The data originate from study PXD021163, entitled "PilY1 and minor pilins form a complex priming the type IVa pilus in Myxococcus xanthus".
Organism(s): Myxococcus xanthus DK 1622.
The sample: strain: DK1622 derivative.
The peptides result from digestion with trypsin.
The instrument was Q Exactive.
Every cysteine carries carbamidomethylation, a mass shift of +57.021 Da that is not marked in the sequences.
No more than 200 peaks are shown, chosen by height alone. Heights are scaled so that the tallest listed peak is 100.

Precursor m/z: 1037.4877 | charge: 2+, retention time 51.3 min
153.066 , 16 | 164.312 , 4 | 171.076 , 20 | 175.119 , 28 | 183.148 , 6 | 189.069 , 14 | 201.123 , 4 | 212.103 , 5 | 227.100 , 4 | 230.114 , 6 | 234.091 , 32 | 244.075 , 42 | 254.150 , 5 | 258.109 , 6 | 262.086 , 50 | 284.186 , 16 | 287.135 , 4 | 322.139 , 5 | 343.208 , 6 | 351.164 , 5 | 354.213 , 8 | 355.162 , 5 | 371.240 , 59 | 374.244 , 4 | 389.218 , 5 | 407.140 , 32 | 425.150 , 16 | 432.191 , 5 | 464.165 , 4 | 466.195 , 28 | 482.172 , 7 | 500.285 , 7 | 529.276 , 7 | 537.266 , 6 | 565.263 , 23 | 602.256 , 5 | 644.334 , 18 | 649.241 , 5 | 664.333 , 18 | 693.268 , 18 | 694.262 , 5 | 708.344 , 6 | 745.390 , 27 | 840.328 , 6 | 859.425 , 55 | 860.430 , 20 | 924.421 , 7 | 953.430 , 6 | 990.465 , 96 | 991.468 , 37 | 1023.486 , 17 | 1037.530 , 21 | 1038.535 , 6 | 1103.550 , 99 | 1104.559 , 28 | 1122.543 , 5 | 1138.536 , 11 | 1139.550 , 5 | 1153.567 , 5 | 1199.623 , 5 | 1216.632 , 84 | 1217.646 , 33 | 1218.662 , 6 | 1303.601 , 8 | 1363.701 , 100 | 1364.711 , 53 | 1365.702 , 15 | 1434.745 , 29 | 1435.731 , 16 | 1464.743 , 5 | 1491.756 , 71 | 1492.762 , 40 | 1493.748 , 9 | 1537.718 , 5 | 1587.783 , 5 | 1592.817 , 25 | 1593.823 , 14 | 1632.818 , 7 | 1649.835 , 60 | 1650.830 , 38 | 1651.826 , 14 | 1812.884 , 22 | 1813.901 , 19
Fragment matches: {"175.119": "y1", "212.103": "TGA-H2O internal", "227.100": "EP internal", "230.114": "TGA internal", "234.091": "a2", "244.075": "b2-H2O", "262.086": "b2", "287.135": "GTGA internal", "322.139": "TYG internal", "354.213": "y3-NH3", "371.240": "y3", "374.244": "FLL internal", "389.218": "GAFL internal", "407.140": "b3-H2O", "425.150": "b3", "464.165": "b4-H2O", "482.172": "b4", "500.285": "y4", "644.334": "y6", "693.268": "b7-H2O", "745.390": "y7", "840.328": "b8-H2O", "859.425": "y8", "860.430": "y8 iso1", "953.430": "b9-H2O", "990.465": "y9", "991.468": "y9 iso1", "1103.550": "y10", "1104.559": "y10 iso1", "1199.623": "y11-NH3", "1216.632": "y11", "1363.701": "y12", "1364.711": "y12 iso1", "1434.745": "y13", "1491.756": "y14", "1492.762": "y14 iso1", "1592.817": "y15", "1593.823": "y15 iso1", "1632.818": "y16-NH3", "1649.835": "y16", "1650.830": "y16 iso1", "1651.826": "y16 iso2", "1812.884": "y17", "1813.901": "y17 iso1"}
ID: CTYGTGAFLLMNTGSEPVR
Reliability: 0.99
Modifications: only the fixed ones
Molecular formula: C89H140N24O29S2
Monoisotopic mass: 2072.9659 Da
Mass error: -2.5 ppm
Explained intensity: 77%
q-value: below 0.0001
Source protein: Glycerol kinase (glpK, Q1CXI5)
Position in protein: 264-282
Taxon: Myxococcus xanthus